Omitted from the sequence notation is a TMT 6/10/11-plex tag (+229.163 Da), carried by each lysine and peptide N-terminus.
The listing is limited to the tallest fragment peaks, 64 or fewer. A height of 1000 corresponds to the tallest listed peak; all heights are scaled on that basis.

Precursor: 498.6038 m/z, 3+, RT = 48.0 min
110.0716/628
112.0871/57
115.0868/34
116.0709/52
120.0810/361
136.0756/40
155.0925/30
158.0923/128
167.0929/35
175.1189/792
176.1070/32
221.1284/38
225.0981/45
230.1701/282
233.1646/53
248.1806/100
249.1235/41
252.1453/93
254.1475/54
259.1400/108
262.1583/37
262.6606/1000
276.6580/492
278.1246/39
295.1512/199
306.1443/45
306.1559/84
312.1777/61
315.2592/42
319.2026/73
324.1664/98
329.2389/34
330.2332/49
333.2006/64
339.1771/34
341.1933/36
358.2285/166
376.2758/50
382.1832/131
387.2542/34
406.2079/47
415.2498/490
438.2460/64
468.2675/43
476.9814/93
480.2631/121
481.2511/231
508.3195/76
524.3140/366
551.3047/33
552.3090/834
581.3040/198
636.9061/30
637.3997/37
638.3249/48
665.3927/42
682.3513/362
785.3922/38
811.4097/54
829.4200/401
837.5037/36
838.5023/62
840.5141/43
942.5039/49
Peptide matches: {"QGHIFTTGFTR": "very high, 99%"}
Modifications: only the fixed ones
Formula: C65[13C]4H105N18[15N]O18
Calculated mass: 1492.7990 Da
Precursor mass error: -6.3 ppm
Matched intensity: 64%
From protein: Coronin (CORO6, F7BAP5)
Observed mass: 1492.790 Da
Residues whose order the peaks leave open: T7-T10
Annotated peaks: y_1 at 175.1189; y_5 at 581.3040; y_6 at 682.3513; y_7 at 829.4200; y_8 at 942.5039; b_1 at 358.2285; b_2 at 415.2498; b_3 at 552.3090; b_3^2+ at 276.6580; b_4 at 665.3927; b_4^2+ at 333.2006; y_1-17 at 158.0923; y_2-17 at 259.1400; y_3-17 at 406.2079; y_7-18 at 811.4097; a_1 at 330.2332; a_2 at 387.2542; a_3 at 524.3140; a_4 at 637.3997; internal-FT-28 at 221.1284; internal-FT at 249.1235; internal-TGF at 306.1443; immonium H at 110.0716; immonium R-17 at 112.0871; immonium F at 120.0810; tag ion at 230.1701

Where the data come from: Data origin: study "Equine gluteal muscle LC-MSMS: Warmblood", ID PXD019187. Species of origin: Equus caballus. Sample conditions: strain: Warmblood; material: gluteus medius muscle; mixed groups: myofibrillar myopathy and control horses in one TMT10 set; extract: RIPA buffer protein extract, tryptic peptides. Digestion of the proteins employed trypsin. The mass spectrometer was Q Exactive HF.